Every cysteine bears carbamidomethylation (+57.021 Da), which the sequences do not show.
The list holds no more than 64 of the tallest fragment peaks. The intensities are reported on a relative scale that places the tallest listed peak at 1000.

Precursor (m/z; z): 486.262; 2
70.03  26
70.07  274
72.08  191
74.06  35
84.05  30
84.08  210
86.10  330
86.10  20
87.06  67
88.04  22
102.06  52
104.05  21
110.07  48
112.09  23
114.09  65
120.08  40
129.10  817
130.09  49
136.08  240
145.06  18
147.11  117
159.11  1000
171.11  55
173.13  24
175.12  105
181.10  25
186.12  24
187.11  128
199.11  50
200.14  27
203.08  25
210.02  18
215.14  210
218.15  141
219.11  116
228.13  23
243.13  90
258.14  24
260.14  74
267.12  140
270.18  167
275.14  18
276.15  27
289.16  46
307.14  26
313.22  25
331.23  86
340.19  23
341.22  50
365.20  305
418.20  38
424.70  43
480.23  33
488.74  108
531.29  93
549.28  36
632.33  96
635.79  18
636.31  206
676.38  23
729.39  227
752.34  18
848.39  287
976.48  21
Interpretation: LEPTLENR, 0.99
PTMs: none; Formula: C41H70N12O15; Calculated mass: 970.5084 Da; Share of listed intensity explained: 29%; Cleavages seen: 6 of 7; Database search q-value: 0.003; Precursor neutral mass: 970.509 Da
Fragment matches:
ion	m/z
y1	175.12
y2	289.16
y3	418.20
y4	531.29
y5	632.33
y6	729.39
y6++	365.20
b2	243.13
b3	340.19
a2	215.14
imm P	70.07
imm T	74.06
imm E-H2O	84.05
imm L/I	86.10
imm N	87.06
imm E	102.06
imm R-NH3	112.09

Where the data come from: Digested with trypsin. These are HCD spectra acquired on Q Exactive HF-X.